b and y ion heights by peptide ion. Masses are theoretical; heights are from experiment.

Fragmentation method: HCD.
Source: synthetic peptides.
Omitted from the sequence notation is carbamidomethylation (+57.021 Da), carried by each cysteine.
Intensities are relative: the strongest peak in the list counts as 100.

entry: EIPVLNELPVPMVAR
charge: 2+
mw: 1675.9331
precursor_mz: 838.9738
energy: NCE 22
MZ: [717.911, 769.439, 1125.609, 573.318, 882.523, 908.509, 1238.693, 666.382, 795.425, 552.339, 1011.566, 439.255, 1434.814, 1104.630, 243.134, 619.850, 340.187, 345.224, 246.156, 1337.761, 175.119, 672.386, 1431.792]
RelativeIntensity: [100, 32, 12, 10, 9, 7, 7, 6, 5, 4, 4, 3, 3, 2, 1, 1, 1, 1, 1, 1, 1, 1, 1]
assignment: ["y13^2", "y7", "y10", "y5", "y8", "b8", "y11", "b6", "b7", "b5", "y9", "b4", "y13", "b10", "b2", "y11^2", "b3", "y3", "y2", "y12", "y1", "y6", "b13"]

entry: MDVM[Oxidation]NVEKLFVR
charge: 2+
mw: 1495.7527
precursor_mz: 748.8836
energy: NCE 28
MZ: [625.850, 791.477, 576.316, 1004.589, 421.256, 683.363, 247.075, 662.435, 175.119, 534.340, 346.143, 493.179, 706.290, 274.187, 1151.624, 607.221, 1076.511, 502.798, 835.332, 1322.648, 1223.580, 963.427, 1250.693]
RelativeIntensity: [100, 47, 37, 30, 23, 22, 22, 20, 18, 17, 16, 13, 11, 10, 9, 7, 6, 6, 4, 4, 3, 2, 2]
assignment: ["y10^2", "y6", "y9^2", "y8", "y3", "y11^2", "b2", "y5", "y1", "y4", "b3", "b4", "b6", "y2", "y9", "b5", "b9", "y8^2", "b7", "b11", "b10", "b8", "y10"]

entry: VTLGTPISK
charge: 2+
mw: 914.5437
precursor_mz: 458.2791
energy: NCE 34
MZ: [444.282, 147.113, 602.351, 715.435, 816.483, 201.123, 234.145, 545.329, 569.329, 358.221]
RelativeIntensity: [100, 81, 75, 72, 64, 58, 50, 10, 9, 5]
assignment: ["y4", "y1", "y6", "y7", "y8", "b2", "y2", "y5", "b6", "y7^2"]

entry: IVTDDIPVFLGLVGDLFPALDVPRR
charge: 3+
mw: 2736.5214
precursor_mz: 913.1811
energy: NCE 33
MZ: [1041.099, 1263.192, 527.341, 213.160, 544.261, 1097.641, 175.119, 1183.695, 1155.154, 943.038, 812.962, 869.504, 1212.668, 428.273, 1312.726, 678.375, 992.573, 264.174, 592.351, 314.207, 923.542, 1355.743, 657.345, 462.275]
RelativeIntensity: [100, 37, 28, 25, 15, 14, 11, 11, 10, 9, 9, 8, 7, 5, 5, 5, 5, 4, 4, 4, 3, 3, 3, 3]
assignment: ["y19^2", "y23^2", "y4", "b2", "b5", "y20^2", "y1", "y10", "y21^2", "y17^2", "y15^2", "y16^2", "y22^2", "y3", "y24^2", "y12^2", "y18^2", "y4^2", "y10^2", "b3", "y8", "y12", "b6", "y8^2"]

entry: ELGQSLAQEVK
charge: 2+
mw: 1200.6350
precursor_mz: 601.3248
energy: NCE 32
MZ: [774.436, 959.516, 574.320, 687.404, 503.282, 246.181, 147.113, 243.134, 375.224, 902.494, 428.214, 628.330, 300.155, 1072.600, 515.246, 536.803, 956.468, 451.751, 344.205, 699.367, 387.721]
RelativeIntensity: [100, 80, 73, 39, 22, 21, 19, 18, 15, 8, 6, 4, 2, 2, 1, 1, 1, 1, 1, 1, 1]
assignment: ["y7", "y9", "y5", "y6", "y4", "y2", "y1", "b2", "y3", "y8", "b4", "b6", "b3", "y10", "b5", "y10^2", "b9", "y8^2", "y6^2", "b7", "y7^2"]

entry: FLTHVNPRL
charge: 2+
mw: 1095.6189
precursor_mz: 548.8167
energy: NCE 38
MZ: [598.367, 836.474, 368.217, 499.299, 735.426, 132.102, 261.160, 385.256, 418.741]
RelativeIntensity: [100, 65, 61, 48, 48, 26, 26, 25, 14]
assignment: ["y5", "y7", "y6^2", "y4", "y6", "y1", "b2", "y3", "y7^2"]

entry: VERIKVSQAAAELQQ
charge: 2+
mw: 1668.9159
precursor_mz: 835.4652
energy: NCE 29
MZ: [762.431, 1395.795, 641.859, 1282.711, 698.401, 275.135, 147.076, 626.398, 1153.669, 940.557, 1082.632, 1011.595, 725.467, 385.219, 388.219, 1523.854, 498.303, 577.338, 721.410, 588.299, 506.301, 730.373, 541.819, 812.499, 517.262, 659.336, 1172.627, 1285.711, 1044.532, 945.464]
RelativeIntensity: [100, 51, 51, 50, 46, 36, 29, 26, 26, 25, 25, 24, 21, 18, 17, 16, 14, 11, 10, 6, 6, 6, 5, 5, 4, 4, 4, 4, 4, 4]
assignment: ["b14^2", "b13", "b12^2", "b12", "b13^2", "y2", "y1", "b5", "b11", "b8", "b10", "b9", "b6", "b3", "y3", "b14", "b4", "b11^2", "y13^2", "y5", "b9^2", "y7", "b10^2", "b7", "y4", "y6", "y11", "y12", "y10", "y9"]

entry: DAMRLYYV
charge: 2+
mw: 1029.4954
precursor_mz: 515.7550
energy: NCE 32
MZ: [750.360, 913.424, 118.086, 587.297, 281.150, 844.439, 474.213, 713.398, 187.071, 294.152, 237.610]
RelativeIntensity: [100, 42, 34, 32, 29, 24, 17, 7, 6, 2, 2]
assignment: ["b6", "b7", "y1", "b5", "y2", "y6", "b4", "y5", "b2", "b5^2", "b4^2"]

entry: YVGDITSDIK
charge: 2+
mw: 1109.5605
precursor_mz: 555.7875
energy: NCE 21
MZ: [848.436, 263.139, 563.304, 260.197, 676.388, 947.504, 435.187, 851.378, 548.271, 791.415, 320.160, 474.256, 462.256, 147.113, 964.462, 649.319, 375.224, 424.722, 736.351, 338.697]
RelativeIntensity: [100, 61, 10, 7, 6, 5, 5, 4, 3, 3, 3, 2, 2, 2, 1, 1, 1, 1, 1, 1]
assignment: ["y8", "b2", "y5", "y2", "y6", "y9", "b4", "b8", "b5", "y7", "b3", "y9^2", "y4", "y1", "b9", "b6", "y3", "y8^2", "b7", "y6^2"]

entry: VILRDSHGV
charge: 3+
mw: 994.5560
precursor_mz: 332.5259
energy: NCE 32
MZ: [392.209, 175.108, 448.751, 783.411, 118.086, 670.327, 312.167, 514.226, 213.160]
RelativeIntensity: [100, 87, 85, 59, 53, 38, 36, 20, 11]
assignment: ["y7^2", "y2", "y8^2", "y7", "y1", "y6", "y3", "y5", "b2"]

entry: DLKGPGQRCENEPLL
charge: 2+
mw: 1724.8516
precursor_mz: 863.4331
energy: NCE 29
MZ: [342.239, 692.817, 749.378, 797.886, 741.344, 1369.653, 1384.627, 805.920, 414.235, 1312.631, 245.186, 628.296, 1255.585, 1141.542, 656.819, 685.330, 229.118, 357.213, 1030.499, 571.275, 1158.557, 471.281, 852.469, 1215.579, 1012.499, 696.367, 132.102]
RelativeIntensity: [100, 75, 66, 66, 65, 55, 46, 35, 33, 32, 20, 18, 13, 10, 8, 8, 8, 7, 6, 6, 5, 5, 5, 4, 3, 3, 3]
assignment: ["y3", "b12^2", "y13^2", "b14^2", "b13^2", "y12", "b12", "y14^2", "b4", "y11", "y2", "b11^2", "b11", "b10", "y11^2", "y12^2", "b2", "b3", "y8", "b10^2", "y9", "y4", "b8", "y10", "b9", "b7", "y1"]

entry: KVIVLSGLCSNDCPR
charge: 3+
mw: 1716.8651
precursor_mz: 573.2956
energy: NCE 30
MZ: [748.304, 697.461, 908.335, 810.545, 661.272, 547.229, 454.671, 432.202, 272.172, 440.323, 553.407, 175.119, 341.255, 640.439, 970.575, 1078.440, 374.656, 228.171, 583.240, 331.140, 639.782, 274.118]
RelativeIntensity: [100, 84, 62, 48, 44, 32, 32, 30, 28, 19, 19, 13, 8, 6, 6, 5, 5, 4, 4, 4, 3, 3]
assignment: ["y6", "b7", "y7", "b8", "y5", "y4", "y7^2", "y3", "y2", "b4", "b5", "y1", "b3", "b6", "b9", "y9", "y6^2", "b2", "y10^2", "y5^2", "y11^2", "y4^2"]

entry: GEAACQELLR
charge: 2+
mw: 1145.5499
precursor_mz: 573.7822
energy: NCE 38
MZ: [187.071, 818.419, 889.456, 258.108, 658.388, 960.493, 175.119, 530.330, 401.287, 288.203, 409.713, 329.146, 489.176, 445.232]
RelativeIntensity: [100, 83, 58, 57, 51, 44, 43, 31, 24, 19, 9, 7, 4, 1]
assignment: ["b2", "y6", "y7", "b3", "y5", "y8", "y1", "y4", "y3", "y2", "y6^2", "b4", "b5", "y7^2"]